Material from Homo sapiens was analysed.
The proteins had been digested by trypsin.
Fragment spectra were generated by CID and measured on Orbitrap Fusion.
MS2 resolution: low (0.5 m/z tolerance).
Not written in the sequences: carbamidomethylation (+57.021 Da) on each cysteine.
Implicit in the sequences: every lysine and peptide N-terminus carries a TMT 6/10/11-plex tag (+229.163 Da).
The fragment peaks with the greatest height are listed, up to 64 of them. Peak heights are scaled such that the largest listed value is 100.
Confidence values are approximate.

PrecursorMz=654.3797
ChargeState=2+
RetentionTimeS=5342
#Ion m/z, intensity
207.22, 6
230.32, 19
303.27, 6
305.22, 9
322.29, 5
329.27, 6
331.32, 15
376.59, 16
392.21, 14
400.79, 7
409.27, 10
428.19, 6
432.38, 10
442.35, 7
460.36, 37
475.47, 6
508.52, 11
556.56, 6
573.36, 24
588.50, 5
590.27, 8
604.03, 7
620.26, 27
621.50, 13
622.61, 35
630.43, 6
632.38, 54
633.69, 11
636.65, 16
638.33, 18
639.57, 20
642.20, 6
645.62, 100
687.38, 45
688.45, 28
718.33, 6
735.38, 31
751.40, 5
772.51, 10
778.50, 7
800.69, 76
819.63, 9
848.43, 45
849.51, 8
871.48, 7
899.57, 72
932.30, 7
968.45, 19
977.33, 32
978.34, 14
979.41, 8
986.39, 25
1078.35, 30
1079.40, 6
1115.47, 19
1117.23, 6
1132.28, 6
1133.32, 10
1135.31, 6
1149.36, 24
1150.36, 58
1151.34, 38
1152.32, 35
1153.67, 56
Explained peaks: 303.27: a1; 305.22: y2-NH3; 322.29: y2; 331.32: b1; 392.21: y3-NH3; 409.27: y3; 432.38: a2; 442.35: b2-H2O; 460.36: b2; 508.52: y4; 573.36: b3; 645.62: prec-H2O^2; 687.38: b4; 718.33: y6-NH3; 735.38: y6; 772.51: a5; 800.69: b5; 848.43: y7; 849.51: y7 M+1; 871.48: a6; 899.57: b6; 968.45: b7-H2O; 977.33: y8; 978.34: y8 M+1; 986.39: b7
Possible sequences:
1) TEINLVSFR - 0.99
PTMs: only the fixed ones | Formula: C56[13C]4H99N14[15N]O17 | Theoretical neutral mass: 1306.7448 Da | Backbone bonds with an ion: 7 of 8 | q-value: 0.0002 | Protein match: Pre-mRNA-splicing factor CWC22 homolog (CWC22, Q9HCG8) | Residues: 448-456 | Taxon: Homo sapiens | Residues the ladder does not order: F8-R9